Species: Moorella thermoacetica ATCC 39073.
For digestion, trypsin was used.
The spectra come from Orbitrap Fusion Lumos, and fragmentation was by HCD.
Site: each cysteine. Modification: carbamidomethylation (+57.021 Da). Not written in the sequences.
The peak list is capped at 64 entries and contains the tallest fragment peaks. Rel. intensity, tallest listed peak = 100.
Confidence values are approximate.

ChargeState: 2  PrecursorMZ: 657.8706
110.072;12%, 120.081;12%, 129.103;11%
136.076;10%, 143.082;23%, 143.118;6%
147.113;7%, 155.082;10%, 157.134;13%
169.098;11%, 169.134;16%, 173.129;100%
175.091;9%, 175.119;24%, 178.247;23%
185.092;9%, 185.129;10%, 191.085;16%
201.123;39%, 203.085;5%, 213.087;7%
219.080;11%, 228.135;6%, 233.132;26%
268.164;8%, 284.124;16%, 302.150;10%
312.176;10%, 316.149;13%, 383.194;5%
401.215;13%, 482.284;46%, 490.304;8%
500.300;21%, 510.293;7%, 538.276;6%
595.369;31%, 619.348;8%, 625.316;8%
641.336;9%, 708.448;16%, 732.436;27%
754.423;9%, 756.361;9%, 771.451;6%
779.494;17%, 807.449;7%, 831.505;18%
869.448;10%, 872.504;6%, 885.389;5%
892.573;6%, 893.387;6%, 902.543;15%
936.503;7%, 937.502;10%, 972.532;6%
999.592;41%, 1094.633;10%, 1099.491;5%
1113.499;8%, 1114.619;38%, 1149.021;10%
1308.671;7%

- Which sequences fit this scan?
  TVDPAVLEMLVK
Assignment confidence: high
Also possible: none

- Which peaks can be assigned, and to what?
  173.129 is a2, 999.592 is y9, 201.123 is b2, 1114.619 is y10, 732.436 is y6, 500.300 is y9^2, 831.505 is y7, 284.124 is internal DPA, 902.543 is y8, 316.149 is b3, 129.103 is y1-H2O, 641.336 is internal PAVLEM, 268.164 is internal PAV, 619.348 is y5, 490.304 is y4, 510.293 is internal PAVLE, 147.113 is y1, 383.194 is internal VDPA

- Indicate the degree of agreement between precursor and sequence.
  Since the calculated m/z is 657.8705, the error works out to +0.1 ppm.

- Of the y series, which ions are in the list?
  y1, y4, y5, y6, y7, y8, y9 and y10.

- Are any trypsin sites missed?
  Missed cleavages: none.